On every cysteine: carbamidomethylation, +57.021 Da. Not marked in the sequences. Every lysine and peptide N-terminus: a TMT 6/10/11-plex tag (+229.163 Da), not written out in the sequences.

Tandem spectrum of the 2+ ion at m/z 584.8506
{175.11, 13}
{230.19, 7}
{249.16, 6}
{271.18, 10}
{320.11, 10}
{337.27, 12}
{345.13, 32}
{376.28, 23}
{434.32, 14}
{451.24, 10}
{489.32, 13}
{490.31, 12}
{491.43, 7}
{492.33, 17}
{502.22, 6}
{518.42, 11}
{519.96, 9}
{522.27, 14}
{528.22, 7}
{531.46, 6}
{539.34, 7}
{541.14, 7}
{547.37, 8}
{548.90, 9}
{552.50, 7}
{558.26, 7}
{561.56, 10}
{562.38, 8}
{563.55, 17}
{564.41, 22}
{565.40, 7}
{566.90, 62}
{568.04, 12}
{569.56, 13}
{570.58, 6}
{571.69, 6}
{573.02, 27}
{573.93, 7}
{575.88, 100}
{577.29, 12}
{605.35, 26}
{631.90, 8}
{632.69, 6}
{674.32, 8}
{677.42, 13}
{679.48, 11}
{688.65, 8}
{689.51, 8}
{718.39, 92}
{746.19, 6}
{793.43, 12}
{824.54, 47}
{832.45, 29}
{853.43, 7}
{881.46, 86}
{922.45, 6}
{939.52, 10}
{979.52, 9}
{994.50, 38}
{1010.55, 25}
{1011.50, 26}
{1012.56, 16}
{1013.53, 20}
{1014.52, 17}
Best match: DFLLYLR (confidence 99%)
Elemental formula: C54[13C]4H90N11[15N]O13; Calculated mass: 1167.6855 Da; Precursor mass error: +1.0 ppm; Matched intensity: 49%; Backbone bonds with an ion: 6 of 6; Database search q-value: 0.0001; Protein match: N-acetyllactosaminide beta-1,3-N-acetylglucosaminyltransferase 2 (B3GNT2, Q9NY97); Position in protein: 118-124; Organism: Homo sapiens; Neutral mass: 1167.687 Da
Fragment assignments: 175.11 -> y1; 271.18 -> y2-NH3; 345.13 -> b1; 434.32 -> y3-NH3; 451.24 -> y3; 492.33 -> b2; 547.37 -> y4-NH3; 564.41 -> y4; 565.40 -> y4 13C; 575.88 -> precursor-H2O^2; 577.29 -> a3; 605.35 -> b3; 677.42 -> y5; 718.39 -> b4; 824.54 -> y6; 853.43 -> a5; 881.46 -> b5; 994.50 -> b6

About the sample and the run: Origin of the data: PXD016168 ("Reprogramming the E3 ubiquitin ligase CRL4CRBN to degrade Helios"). Species sampled: Homo sapiens. Experimental condition: run type: fraction series; strain: Jurkat; material: cells; health: T-cell acute lymphoblastic leukemia cell line; time: 4 hours; tmt channels: vehicle (DMSO) x3, ALV1 1 µM, ALV2 1 µM; fraction: 3. Digested with trypsin. Instrument: Orbitrap Fusion Lumos, CID. Fragment masses are of low resolution, good to about 0.5 m/z.